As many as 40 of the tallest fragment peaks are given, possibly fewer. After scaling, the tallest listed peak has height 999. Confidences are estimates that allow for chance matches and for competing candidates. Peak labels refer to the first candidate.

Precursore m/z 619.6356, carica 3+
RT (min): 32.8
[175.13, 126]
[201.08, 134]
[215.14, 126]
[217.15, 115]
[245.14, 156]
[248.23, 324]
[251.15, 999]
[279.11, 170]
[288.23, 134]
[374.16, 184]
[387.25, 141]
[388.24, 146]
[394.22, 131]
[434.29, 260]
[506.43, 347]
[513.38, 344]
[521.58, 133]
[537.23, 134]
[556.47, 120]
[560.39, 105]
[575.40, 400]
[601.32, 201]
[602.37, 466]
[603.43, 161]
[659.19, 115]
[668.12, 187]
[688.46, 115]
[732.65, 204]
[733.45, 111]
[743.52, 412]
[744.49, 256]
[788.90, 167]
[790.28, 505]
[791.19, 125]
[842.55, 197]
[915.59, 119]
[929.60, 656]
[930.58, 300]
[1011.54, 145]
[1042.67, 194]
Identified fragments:
mz,ion
251.15,a2
279.11,b2
394.22,b3
513.38,y4
668.12,y11²⁺
732.65,y12²⁺
743.52,y6
744.49,y6+i
790.28,y13²⁺
842.55,y7
929.60,y8
930.58,y8+i
1042.67,y9
Best match: DYDEEYLSVTEPIRK
P(correct): 99%
Monoisotopic mass: 1855.8840 Da; Bond coverage: 8 of 14; Measured neutral mass: 1855.885 Da; Residues whose order the peaks leave open: D1-Y2, E5-Y6, T10-E11, P12-K15

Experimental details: Sample details: organism: enrichment culture (Acetobacterium wieringae and Comamonas sp.); material: cells; medium: H2/bicarbonate minimal medium; treatment: no isoprene; time: 10 days. Enzyme: trypsin. For these measurements the instrument was Orbitrap Fusion Lumos and fragmentation was done by HCD. Fragment m/z values are accurate only to about 0.5.